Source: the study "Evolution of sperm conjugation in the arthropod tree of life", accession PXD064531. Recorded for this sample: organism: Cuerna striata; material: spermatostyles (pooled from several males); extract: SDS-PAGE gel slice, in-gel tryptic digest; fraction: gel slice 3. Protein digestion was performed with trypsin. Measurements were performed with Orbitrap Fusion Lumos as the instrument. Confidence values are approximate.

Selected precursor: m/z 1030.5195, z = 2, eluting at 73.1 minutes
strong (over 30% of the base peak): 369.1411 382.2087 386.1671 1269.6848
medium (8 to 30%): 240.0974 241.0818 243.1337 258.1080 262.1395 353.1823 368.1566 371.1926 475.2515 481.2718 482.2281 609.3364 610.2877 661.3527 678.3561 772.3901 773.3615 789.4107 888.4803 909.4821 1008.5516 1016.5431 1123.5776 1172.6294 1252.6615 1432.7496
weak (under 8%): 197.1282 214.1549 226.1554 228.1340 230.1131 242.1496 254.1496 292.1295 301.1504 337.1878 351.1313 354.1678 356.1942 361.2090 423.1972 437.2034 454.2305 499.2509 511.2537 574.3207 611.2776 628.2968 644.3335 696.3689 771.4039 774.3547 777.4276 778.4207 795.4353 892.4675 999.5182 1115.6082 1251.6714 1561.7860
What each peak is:
214.1549	internal QL-CO
228.1340	internal VQ
230.1131	a2
240.0974	b2-H2O
241.0818	b2-NH3
242.1496	internal QL
243.1337	internal LE
254.1496	internal PGV
258.1080	b2
262.1395	y2
301.1504	internal SVN
353.1823	internal EQL-H2O
356.1942	internal QVQ
361.2090	y3
368.1566	b3-H2O
369.1411	b3-NH3
371.1926	internal EQL
382.2087	internal PGVQ
386.1671	b3
475.2515	y4
482.2281	b4-NH3
499.2509	b4
574.3207	y5
609.3364	internal PGVQVQ
610.2877	b5-H2O
628.2968	b5
644.3335	y6-NH3
661.3527	y6
771.4039	y7-H2O
772.3901	y7-NH3
789.4107	y7
888.4803	y8
999.5182	y9-NH3
1016.5431	y9
1115.6082	y10
1172.6294	y11
1251.6714	y12-H2O
1252.6615	y12-NH3
1269.6848	y12
1432.7496	y13
1561.7860	y14
Best candidate: QEQLEYPGVQVQSVNVDK
Confidence: 99%
PTMs: none | Chemical formula: C89H142N24O32 | Calculated mass: 2059.0222 Da | Precursor mass error: +1.1 ppm | Backbone bonds with an ion: 15 of 17 | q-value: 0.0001 | From protein: Hemocyanin/hexamerin middle domain-containing protein (g.40478, A0A1B6FQ89) | Position in protein: 439-456